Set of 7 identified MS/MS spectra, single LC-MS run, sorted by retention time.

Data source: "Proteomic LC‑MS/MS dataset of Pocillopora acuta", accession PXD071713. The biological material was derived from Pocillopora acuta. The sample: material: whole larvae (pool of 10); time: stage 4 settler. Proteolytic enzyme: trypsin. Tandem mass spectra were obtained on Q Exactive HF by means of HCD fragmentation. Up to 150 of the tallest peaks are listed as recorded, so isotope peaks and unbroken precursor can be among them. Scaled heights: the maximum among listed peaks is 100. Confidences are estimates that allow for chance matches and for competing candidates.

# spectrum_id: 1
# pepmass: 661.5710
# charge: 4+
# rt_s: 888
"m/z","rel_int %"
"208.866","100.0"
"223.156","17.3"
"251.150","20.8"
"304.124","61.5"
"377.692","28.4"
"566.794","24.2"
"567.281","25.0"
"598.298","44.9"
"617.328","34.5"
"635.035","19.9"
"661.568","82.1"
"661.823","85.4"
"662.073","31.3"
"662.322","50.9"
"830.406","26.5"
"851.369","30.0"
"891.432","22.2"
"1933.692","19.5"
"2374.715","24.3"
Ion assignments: 617.328 y5, 377.692 y6++ +H, 891.432 y7 +H, 566.794 y9++ +IQ, 598.298 y14+++, 251.150 b2 +HL, 223.156 a2, 661.568 p++++, 661.823 p++++ 13C, 662.073 p++++ 13C2, 662.322 p++++ 13C3
Possible identities:
1) HLEEQVDHHEKEIQHHEEAIR	very likely, 90%

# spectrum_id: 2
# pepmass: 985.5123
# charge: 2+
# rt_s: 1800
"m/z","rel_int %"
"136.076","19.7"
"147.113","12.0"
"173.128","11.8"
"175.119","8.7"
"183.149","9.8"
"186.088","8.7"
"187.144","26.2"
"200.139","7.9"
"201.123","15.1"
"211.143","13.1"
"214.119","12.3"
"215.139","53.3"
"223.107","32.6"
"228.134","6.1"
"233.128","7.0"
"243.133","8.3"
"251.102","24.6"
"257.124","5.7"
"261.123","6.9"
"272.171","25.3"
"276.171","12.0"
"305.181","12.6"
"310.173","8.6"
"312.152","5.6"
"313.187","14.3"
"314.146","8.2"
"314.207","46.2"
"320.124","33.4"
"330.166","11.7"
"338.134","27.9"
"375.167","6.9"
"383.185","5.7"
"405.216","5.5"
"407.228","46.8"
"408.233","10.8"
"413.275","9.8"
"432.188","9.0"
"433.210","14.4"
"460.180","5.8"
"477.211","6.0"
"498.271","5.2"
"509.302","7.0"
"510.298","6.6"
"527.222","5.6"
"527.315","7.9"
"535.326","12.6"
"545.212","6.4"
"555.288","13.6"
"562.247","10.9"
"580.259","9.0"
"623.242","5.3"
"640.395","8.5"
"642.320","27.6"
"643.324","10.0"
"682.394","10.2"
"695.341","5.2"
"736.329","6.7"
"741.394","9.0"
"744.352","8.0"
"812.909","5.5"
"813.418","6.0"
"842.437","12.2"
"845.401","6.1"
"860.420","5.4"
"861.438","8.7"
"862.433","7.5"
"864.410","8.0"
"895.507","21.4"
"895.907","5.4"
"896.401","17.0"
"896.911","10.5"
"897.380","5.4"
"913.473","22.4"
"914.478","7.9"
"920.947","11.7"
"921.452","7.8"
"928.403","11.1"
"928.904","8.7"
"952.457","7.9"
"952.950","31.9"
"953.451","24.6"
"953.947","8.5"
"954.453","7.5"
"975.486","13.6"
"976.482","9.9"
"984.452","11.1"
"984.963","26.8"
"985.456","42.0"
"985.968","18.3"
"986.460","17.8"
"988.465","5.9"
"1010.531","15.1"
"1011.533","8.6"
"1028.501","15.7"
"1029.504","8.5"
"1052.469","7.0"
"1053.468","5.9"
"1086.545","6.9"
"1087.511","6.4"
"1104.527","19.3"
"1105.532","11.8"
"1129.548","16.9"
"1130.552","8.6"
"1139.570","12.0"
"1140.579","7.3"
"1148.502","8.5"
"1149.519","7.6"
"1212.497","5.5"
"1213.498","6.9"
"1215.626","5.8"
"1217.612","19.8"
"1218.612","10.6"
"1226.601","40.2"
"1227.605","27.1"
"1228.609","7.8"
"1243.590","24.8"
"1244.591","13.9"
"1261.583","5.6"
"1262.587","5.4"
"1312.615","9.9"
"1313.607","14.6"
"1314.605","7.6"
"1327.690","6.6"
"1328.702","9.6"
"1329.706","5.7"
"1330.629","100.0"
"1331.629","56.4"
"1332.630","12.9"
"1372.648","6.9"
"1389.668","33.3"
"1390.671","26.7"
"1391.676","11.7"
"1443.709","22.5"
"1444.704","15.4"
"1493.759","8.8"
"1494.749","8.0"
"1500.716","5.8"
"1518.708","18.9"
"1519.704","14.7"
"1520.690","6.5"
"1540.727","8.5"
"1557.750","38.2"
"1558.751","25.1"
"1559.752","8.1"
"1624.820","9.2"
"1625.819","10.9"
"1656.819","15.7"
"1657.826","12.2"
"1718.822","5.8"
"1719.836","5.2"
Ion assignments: 175.119 y1 +R, 272.171 y2 +P, 498.271 y4 +PE, 555.288 y5 +G, 642.320 y6 +S, 741.394 y7 +V, 842.437 y8 +T, 913.473 y9 +A, 1028.501 y10 +D, 1129.548 y11 +T, 1243.590 y12 +N, 1330.629 y13 +S, 1443.709 y14 +I, 1557.750 y15 +N, 1656.819 y16 +V, 215.139 b2 +TI, 314.207 b3 +V, 413.275 b4 +V, 527.315 b5 +N, 1328.702 b13, 1312.615 y13-H2O, 1313.607 y13-NH3, 1540.727 y15-NH3, 509.302 b5-H2O, 187.144 a2, 313.187 internal VVN, 643.324 y6 13C, 914.478 y9 13C, 1029.504 y10 13C, 1130.552 y11 13C, 1244.591 y12 13C, 1314.605 y13-NH3 13C, 1329.706 b13 13C, 1331.629 y13 13C, 1332.630 y13 13C2, 1444.704 y14 13C, 1558.751 y15 13C, 1559.752 y15 13C2, 1657.826 y16 13C
Possible identities:
1) TIVVNISNTDATVSGPEPR	near certain, 99%
Protein: Uncharacterized protein (PMEA_00015583, A0AAU9X1S8)
Residues: 32-50

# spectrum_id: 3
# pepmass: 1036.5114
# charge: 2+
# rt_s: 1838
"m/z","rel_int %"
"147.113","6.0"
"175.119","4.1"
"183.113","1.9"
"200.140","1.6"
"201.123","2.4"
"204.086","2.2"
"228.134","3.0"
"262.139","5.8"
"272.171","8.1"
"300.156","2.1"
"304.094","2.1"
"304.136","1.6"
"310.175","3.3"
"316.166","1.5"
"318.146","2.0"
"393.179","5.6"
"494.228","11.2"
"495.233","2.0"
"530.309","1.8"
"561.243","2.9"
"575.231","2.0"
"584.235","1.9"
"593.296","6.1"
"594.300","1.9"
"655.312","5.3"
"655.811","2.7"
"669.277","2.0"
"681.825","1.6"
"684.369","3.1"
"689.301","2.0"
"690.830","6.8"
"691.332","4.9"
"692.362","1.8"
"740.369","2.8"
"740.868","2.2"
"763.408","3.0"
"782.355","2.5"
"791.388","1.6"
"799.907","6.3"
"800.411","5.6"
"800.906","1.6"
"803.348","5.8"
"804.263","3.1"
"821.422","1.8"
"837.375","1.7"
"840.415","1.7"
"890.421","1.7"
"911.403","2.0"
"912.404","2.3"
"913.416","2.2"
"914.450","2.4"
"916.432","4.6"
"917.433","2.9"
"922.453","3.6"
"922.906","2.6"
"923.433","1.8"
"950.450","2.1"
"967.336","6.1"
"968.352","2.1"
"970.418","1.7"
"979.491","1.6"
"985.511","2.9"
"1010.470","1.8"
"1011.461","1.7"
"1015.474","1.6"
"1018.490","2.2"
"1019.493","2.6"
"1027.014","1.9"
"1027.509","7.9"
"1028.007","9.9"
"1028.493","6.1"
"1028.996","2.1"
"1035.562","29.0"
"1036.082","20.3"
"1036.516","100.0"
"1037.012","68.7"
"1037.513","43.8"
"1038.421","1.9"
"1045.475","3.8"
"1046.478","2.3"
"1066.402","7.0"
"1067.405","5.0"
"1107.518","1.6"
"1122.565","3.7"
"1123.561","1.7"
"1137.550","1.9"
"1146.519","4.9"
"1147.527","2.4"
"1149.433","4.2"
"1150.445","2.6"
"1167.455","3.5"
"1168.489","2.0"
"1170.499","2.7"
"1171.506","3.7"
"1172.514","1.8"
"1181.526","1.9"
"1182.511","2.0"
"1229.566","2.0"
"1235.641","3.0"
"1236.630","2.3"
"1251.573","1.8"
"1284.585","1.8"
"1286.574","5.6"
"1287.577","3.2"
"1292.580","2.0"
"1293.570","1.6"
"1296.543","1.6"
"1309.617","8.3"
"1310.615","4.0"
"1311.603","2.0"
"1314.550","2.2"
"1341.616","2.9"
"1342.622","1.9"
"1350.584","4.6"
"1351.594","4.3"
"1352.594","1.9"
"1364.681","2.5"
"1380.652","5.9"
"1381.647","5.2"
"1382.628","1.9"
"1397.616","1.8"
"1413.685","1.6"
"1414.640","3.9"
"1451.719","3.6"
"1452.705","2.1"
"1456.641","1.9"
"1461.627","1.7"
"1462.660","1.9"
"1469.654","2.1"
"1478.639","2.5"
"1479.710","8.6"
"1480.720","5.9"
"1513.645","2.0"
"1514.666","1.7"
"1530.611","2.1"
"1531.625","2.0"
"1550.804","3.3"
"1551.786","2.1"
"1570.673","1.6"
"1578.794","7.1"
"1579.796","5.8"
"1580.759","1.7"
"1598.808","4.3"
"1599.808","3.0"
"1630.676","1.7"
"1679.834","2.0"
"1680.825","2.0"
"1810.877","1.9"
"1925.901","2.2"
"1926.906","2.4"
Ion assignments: 147.113 y1 +K, 262.139 y2 +D, 393.179 y3 +M, 494.228 y4 +T, 593.296 y5 +V, 692.362 y6 +V, 763.408 y7 +A, 1251.573 y13, 530.309 b4, 821.422 b7 +SGF, 979.491 b9 +TG, 1309.617 b13, 655.312 b13++, 1380.652 b14 +A, 690.830 b14++, 1479.710 b15 +V, 740.369 b15++, 1578.794 b16 +V, 1679.834 b17 +T, 840.415 b17++, 1810.877 b18 +M, 1925.901 b19 +D, 1292.580 b13-NH3, 681.825 b14-H2O++, 1451.719 a15, 1550.804 a16, 1027.509 p-H2O++, 495.233 y4 13C, 594.300 y5 13C, 655.811 b13++ 13C, 691.332 b14++ 13C, 740.868 b15++ 13C, 1028.007 p-H2O++ 13C, 1310.615 b13 13C, 1381.647 b14 13C, 1480.720 b15 13C, 1579.796 b16 13C, 1680.825 b17 13C, 1926.906 b19 13C
Possible identities:
1) RPYISGFTGSAGDAVVTMDK	near certain, 99%
Protein: Uncharacterized protein (PMEA_00000450, A0AAU9VQF5)
Residues: 82-101

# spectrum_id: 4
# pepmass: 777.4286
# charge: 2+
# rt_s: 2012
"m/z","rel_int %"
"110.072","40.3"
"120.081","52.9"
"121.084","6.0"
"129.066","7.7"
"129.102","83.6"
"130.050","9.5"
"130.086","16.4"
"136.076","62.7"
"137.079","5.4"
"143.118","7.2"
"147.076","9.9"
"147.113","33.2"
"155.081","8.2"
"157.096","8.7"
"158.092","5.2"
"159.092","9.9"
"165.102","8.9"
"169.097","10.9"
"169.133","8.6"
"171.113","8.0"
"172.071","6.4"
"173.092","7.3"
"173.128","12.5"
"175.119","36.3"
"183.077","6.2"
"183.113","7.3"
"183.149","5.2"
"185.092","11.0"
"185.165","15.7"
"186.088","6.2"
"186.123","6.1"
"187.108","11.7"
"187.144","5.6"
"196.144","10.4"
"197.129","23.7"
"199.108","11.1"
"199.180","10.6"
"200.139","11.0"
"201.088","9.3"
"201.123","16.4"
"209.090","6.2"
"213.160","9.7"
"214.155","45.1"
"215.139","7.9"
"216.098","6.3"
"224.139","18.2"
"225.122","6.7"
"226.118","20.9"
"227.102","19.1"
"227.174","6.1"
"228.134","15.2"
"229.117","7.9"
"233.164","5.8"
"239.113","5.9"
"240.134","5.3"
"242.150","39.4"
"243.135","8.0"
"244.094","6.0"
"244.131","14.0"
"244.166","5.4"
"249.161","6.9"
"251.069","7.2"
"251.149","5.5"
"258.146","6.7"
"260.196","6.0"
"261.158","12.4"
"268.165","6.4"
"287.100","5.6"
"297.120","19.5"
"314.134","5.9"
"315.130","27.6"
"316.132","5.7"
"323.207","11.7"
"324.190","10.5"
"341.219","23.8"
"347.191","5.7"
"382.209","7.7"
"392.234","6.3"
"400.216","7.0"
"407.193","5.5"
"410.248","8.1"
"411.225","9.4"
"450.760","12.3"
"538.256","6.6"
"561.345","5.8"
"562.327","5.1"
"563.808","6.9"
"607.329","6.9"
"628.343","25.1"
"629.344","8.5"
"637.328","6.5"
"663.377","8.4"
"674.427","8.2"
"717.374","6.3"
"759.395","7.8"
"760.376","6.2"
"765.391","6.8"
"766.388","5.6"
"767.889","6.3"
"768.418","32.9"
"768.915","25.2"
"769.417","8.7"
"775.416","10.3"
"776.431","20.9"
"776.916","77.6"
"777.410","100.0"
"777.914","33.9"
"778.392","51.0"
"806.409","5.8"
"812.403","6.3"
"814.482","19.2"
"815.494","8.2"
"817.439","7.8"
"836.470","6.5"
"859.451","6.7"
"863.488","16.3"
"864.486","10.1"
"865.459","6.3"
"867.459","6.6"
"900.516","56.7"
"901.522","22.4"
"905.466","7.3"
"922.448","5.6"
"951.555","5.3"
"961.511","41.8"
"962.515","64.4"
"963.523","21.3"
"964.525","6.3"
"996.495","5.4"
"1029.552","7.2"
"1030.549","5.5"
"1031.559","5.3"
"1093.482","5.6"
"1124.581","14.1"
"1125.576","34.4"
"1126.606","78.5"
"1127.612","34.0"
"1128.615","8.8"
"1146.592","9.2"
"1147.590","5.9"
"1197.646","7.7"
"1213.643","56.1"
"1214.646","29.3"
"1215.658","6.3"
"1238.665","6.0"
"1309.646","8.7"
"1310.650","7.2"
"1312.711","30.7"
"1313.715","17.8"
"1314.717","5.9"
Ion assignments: 175.119 y1 +R, 674.427 y6, 900.516 y8 +PE, 450.760 y8++, 1029.552 y9 +E, 1126.606 y10 +P, 563.808 y10++, 1213.643 y11 +S, 607.329 y11++, 1312.711 y12 +V, 242.150 b2 +QL, 341.219 b3 +V, 158.092 y1-NH3, 224.139 b2-H2O, 225.122 b2-NH3, 323.207 b3-H2O, 324.190 b3-NH3, 411.225 b4-NH3, 214.155 a2, 768.418 p-H2O++, 314.134 internal SPE, 768.915 p-H2O++ 13C, 769.417 p-H2O++ 13C2, 901.522 y8 13C, 1030.549 y9 13C, 1031.559 y9 13C2, 1127.612 y10 13C, 1128.615 y10 13C2, 1214.646 y11 13C, 1215.658 y11 13C2, 1313.715 y12 13C, 1314.717 y12 13C2
Possible identities:
1) QLVSPEPEISVISR	near certain, 99%

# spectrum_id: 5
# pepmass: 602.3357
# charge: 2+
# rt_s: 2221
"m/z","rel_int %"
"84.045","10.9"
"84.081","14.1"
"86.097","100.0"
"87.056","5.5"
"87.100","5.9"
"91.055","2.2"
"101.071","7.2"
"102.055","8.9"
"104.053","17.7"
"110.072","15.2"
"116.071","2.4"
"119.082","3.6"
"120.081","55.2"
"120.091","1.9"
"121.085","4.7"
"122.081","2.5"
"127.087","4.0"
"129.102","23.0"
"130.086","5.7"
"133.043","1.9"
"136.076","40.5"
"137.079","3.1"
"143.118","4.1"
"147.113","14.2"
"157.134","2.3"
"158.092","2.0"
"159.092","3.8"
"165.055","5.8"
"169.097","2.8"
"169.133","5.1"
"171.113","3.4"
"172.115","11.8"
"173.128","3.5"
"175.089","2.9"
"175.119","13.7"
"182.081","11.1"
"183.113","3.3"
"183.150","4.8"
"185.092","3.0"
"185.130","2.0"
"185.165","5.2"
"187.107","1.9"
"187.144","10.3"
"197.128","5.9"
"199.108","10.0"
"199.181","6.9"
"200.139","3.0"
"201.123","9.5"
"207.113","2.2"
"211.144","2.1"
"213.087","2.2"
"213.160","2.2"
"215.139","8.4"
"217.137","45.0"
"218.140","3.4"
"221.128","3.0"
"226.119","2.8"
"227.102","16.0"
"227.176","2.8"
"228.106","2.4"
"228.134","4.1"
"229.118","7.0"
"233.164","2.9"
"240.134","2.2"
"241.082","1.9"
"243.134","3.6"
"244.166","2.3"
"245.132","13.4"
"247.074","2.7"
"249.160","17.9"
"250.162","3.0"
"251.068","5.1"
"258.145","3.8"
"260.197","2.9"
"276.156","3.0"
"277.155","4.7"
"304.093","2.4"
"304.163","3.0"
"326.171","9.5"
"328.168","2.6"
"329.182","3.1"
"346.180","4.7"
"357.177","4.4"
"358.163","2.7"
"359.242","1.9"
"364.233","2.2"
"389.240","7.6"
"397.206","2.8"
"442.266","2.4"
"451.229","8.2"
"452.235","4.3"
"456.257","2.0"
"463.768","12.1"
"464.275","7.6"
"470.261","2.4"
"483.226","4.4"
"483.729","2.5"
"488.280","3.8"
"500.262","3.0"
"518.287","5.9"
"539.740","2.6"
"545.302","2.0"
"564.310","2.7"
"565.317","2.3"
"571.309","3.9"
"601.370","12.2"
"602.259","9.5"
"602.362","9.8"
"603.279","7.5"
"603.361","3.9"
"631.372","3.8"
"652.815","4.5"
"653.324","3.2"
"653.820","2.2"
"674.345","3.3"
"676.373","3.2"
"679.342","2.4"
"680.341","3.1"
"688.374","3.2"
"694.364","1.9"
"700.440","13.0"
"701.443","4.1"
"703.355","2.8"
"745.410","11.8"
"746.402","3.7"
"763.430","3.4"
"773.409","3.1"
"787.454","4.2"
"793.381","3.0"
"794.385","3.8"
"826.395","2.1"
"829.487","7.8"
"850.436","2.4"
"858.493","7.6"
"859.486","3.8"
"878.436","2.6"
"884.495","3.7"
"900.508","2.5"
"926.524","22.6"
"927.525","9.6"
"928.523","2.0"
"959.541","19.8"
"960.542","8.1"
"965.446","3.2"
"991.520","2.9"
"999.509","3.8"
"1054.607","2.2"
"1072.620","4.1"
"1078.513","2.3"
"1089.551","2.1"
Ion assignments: 147.113 y1 +K, 276.156 y2 +E, 389.240 y3 +I, 518.287 y4 +E, 631.372 y5 +I, 745.410 y6 +N, 858.493 y7 +L, 959.541 y8 +T, 1072.620 y9 +L, 245.132 b2 +ML, 346.180 b3 +T, 129.102 y1-H2O, 130.086 y1-NH3, 258.145 y2-H2O, 1054.607 y9-H2O, 328.168 b3-H2O, 217.137 a2, 329.182 internal TLN, 357.177 internal NIE, 442.266 internal LTLN, 470.261 internal LNIE, 84.045 Imm-E-H2O, 84.081 Imm-K-NH3, 86.097 Imm-L/I, 87.056 Imm-N, 102.055 Imm-E, 104.053 Imm-M, 87.100 Imm-L/I 13C, 218.140 a2 13C, 960.542 y8 13C
Possible identities:
1) MLTLNIEIEK	near certain, 99%

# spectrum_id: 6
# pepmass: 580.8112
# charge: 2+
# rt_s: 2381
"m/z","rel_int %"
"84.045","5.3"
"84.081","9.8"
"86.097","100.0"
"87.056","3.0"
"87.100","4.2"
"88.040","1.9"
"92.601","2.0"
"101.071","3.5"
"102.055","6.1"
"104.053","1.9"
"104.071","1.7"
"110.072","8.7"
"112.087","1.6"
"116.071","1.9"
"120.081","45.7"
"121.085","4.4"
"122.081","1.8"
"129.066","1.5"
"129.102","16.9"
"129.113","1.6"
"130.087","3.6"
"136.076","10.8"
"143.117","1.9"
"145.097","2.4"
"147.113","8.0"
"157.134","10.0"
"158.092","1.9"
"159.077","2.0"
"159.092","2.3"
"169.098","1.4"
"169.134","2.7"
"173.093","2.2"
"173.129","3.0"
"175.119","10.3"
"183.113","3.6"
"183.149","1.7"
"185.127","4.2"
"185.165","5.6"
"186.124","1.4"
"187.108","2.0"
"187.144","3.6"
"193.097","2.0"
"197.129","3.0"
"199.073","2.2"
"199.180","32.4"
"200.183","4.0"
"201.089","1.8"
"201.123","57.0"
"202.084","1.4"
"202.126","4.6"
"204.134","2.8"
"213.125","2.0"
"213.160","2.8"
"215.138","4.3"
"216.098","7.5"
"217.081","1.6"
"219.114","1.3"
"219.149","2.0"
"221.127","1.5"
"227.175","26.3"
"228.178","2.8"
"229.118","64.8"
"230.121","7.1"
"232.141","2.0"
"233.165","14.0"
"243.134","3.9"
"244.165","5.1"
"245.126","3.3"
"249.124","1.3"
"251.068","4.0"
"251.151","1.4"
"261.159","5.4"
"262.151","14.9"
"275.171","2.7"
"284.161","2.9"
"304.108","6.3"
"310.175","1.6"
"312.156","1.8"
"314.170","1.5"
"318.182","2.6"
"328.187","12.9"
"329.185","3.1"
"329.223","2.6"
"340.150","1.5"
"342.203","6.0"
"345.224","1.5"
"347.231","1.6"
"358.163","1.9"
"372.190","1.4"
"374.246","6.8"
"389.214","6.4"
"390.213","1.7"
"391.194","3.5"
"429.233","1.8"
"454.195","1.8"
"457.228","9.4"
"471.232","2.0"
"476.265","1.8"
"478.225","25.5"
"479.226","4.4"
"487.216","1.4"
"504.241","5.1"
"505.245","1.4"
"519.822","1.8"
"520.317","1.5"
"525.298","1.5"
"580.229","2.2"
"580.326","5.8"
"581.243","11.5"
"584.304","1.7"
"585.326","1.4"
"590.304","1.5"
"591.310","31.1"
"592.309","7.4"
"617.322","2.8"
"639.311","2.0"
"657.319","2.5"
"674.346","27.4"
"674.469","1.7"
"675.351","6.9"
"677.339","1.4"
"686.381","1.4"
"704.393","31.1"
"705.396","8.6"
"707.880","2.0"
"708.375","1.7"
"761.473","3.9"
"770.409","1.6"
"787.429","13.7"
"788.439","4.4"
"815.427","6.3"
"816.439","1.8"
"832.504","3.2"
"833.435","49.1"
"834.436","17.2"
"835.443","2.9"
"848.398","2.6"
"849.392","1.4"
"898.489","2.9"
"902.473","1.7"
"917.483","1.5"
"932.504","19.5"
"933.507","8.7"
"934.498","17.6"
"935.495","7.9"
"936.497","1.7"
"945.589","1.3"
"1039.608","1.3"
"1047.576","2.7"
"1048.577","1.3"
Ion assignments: 175.119 y1 +R, 262.151 y2 +S, 391.194 y3 +E, 478.225 y4 +S, 591.310 y5 +L, 704.393 y6 +L, 833.435 y7 +E, 932.504 y8 +V, 229.118 b2 +DL, 328.187 b3 +V, 457.228 b4 +E, 158.092 y1-NH3, 245.126 y2-NH3, 686.381 y6-H2O, 815.427 y7-H2O, 310.175 b3-H2O, 88.040 a1, 201.123 a2, 429.233 a4, 185.165 internal LV-CO, 199.073 internal SE-H2O, 199.180 internal LL-CO, 213.160 internal LV, 215.138 internal EL-CO, 217.081 internal SE, 227.175 internal LL, 243.134 internal EL, 342.203 internal LVE, 84.045 Imm-E-H2O, 86.097 Imm-L/I, 102.055 Imm-E, 112.087 Imm-R-NH3, 129.113 Imm-R, 87.100 Imm-L/I 13C, 200.183 internal LL-CO 13C, 202.126 a2 13C, 228.178 internal LL 13C, 230.121 b2 13C, 479.226 y4 13C, 592.309 y5 13C, 705.396 y6 13C, 834.436 y7 13C, 835.443 y7 13C2, 933.507 y8 13C
Possible identities:
1) DLVELLSESR	near certain, 99%
Protein: RNA helicase (pdam_00003468, A0A3M6V4L8)
Residues: 563-572

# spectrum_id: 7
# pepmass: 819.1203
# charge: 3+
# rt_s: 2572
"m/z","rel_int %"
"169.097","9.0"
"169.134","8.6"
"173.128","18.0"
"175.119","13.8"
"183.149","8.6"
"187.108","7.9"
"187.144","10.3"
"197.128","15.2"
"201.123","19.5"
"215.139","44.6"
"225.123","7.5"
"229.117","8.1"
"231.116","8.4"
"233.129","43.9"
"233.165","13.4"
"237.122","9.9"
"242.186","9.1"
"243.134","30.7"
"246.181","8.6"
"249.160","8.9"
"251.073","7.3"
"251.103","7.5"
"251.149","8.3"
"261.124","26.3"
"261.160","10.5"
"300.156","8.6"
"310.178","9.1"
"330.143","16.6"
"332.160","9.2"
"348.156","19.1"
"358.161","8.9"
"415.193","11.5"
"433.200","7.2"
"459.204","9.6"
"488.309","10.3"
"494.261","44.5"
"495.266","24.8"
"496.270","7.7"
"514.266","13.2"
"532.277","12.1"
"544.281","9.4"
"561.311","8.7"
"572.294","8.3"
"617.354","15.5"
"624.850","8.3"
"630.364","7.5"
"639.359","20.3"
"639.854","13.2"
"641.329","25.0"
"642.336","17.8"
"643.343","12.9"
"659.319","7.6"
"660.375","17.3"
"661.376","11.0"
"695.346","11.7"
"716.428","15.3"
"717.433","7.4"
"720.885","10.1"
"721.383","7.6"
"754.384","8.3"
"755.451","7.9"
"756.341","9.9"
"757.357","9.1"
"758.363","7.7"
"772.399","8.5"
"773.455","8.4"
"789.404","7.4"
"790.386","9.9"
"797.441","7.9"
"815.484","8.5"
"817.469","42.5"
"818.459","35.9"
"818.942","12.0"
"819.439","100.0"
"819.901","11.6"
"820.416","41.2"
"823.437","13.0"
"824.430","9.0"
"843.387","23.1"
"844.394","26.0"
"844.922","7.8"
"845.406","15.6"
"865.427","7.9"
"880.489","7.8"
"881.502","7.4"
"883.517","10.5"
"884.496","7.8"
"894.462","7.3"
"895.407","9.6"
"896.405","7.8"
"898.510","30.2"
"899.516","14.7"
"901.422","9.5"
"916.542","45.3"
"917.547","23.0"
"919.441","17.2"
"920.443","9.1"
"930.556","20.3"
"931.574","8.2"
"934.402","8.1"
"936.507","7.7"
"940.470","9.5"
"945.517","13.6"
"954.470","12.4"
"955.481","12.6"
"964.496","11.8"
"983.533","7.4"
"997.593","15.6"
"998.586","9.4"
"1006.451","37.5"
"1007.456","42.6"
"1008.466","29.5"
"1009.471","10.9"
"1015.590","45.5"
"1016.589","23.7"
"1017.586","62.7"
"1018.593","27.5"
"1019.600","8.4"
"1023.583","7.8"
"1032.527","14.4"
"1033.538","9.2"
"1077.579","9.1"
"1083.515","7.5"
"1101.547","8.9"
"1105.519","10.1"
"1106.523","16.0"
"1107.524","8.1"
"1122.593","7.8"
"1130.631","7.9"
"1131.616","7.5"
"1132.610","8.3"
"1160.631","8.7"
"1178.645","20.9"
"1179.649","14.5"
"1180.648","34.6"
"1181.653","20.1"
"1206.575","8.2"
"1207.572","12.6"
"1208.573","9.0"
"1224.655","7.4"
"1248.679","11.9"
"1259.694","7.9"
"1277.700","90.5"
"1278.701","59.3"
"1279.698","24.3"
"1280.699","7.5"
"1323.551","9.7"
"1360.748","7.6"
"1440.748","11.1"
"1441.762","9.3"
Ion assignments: 246.181 y2 +VK, 488.309 y4 +EI, 617.354 y5 +E, 716.428 y6 +V, 817.469 y7 +T, 930.556 y8 +L, 1017.586 y9 +S, 1180.648 y10 +Y, 1277.700 y11 +P, 639.359 y11++, 1440.748 y12 +Y, 720.885 y12++, 243.134 b2 +EI, 1015.590 b9, 1178.645 b10 +Y, 1259.694 y11-H2O, 225.123 b2-H2O, 898.510 b8-H2O, 1160.631 b10-H2O, 215.139 a2, 330.143 internal PYS-H2O, 332.160 internal PAY, 348.156 internal PYS, 358.161 internal VEE, 532.277 internal PAYTV, 717.433 y6 13C, 721.383 y12++ 13C, 899.516 b8-H2O 13C, 1016.589 b9 13C, 1018.593 y9 13C, 1019.600 y9 13C2, 1179.649 b10 13C, 1181.653 y10 13C, 1278.701 y11 13C, 1279.698 y11 13C2, 1280.699 y11 13C3, 1441.762 y12 13C
Possible identities:
1) EILKPAYTVYPYSLTVEEIVK	near certain, 99%